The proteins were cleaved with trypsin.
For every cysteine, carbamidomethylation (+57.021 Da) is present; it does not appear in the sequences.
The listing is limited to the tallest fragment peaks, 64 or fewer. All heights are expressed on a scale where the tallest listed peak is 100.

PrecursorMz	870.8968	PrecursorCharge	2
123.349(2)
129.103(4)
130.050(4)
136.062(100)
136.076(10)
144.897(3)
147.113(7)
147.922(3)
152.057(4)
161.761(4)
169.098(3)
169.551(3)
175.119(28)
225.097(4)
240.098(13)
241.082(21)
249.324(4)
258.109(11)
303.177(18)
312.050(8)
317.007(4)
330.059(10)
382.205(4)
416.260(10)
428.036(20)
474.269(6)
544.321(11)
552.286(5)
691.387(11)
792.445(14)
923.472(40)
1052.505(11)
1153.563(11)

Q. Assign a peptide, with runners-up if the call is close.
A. (ac)-SEQNSTEMTFQIQR, probability 0.95

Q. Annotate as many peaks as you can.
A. {"b1": 130.050, "y1": 175.119, "int(EQ-H2O)": 240.098, "b2-H2O": 241.082, "int(EQ)": 258.109, "y2": 303.177, "y3": 416.260, "y4": 544.321, "y5": 691.387, "y6": 792.445, "y7": 923.472, "y8": 1052.505, "y9": 1153.563}